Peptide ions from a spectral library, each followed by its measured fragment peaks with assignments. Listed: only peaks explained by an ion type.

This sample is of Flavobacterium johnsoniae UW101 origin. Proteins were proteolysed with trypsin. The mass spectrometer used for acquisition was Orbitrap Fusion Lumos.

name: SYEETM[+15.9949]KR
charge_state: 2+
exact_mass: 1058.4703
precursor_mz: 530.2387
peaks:
223.106 100.0 (a_2)
809.376 40.6 (y_6)
745.378 40.3 (y_6-CH4SO)
680.335 22.9 (y_5)
251.101 20.3 (b_2)
616.337 15.6 (y_5-CH4SO)
498.240 11.3 (prec-CH4SO^2)
551.294 11.3 (y_4)
136.075 9.1 (immonium Y)
396.187 7.9 (y_6-H2O^2)
487.296 7.7 (y_4-CH4SO)
175.118 7.5 (y_1)
791.366 6.3 (y_6-H2O)
486.724 6.2 (y_7^2)
405.192 6.2 (y_6^2)
380.143 4.3 (b_3)
454.724 3.3 (y_7-CH4SO^2)
293.111 3.3 (internal YE)
265.117 2.7 (internal YE-CO)
450.247 2.4 (y_3)
303.212 2.3 (y_2)
662.324 2.2 (y_5-H2O)
373.193 1.9 (y_6-CH4SO^2)
521.234 1.7 (prec-H2O^2)
386.248 1.6 (y_3-CH4SO)
259.091 1.6 (internal EE)
362.132 1.6 (b_3-H2O)
331.667 1.5 (y_5-H2O^2)
102.054 1.4 (immonium E)
241.081 1.3 (internal EE-H2O)
972.439 1.2 (y_7)
//
Probability: 0.99

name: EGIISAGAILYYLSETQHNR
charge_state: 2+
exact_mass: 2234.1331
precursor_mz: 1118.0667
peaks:
1423.688 100.0 (y_11)
1310.605 93.1 (y_10)
1147.543 69.1 (y_9)
1664.828 47.4 (y_14)
871.398 46.2 (y_7)
984.481 44.4 (y_8)
1536.770 42.7 (y_12)
300.154 38.1 (b_3)
1822.896 31.0 (y_16)
655.325 25.5 (y_5)
187.070 21.9 (b_2)
1735.865 20.3 (y_15)
699.364 16.7 (b_8)
681.354 16.3 (b_8-H2O)
1607.807 16.3 (y_13)
287.134 13.4 (internal SAGA)
426.219 11.7 (y_3)
610.317 11.5 (b_7-H2O)
440.213 10.6 (internal LYY)
784.366 9.8 (y_6)
1406.667 9.5 (y_11-NH3)
1293.585 8.9 (y_10-NH3)
289.161 8.1 (y_2)
272.159 7.6 (a_3)
1130.519 7.4 (y_9-NH3)
812.447 7.2 (b_9)
395.227 6.9 (b_4-H2O)
554.278 6.6 (y_4)
282.144 6.5 (b_3-H2O)
482.259 6.3 (b_5-H2O)
671.369 6.2 (a_8)
//
Probability: 0.99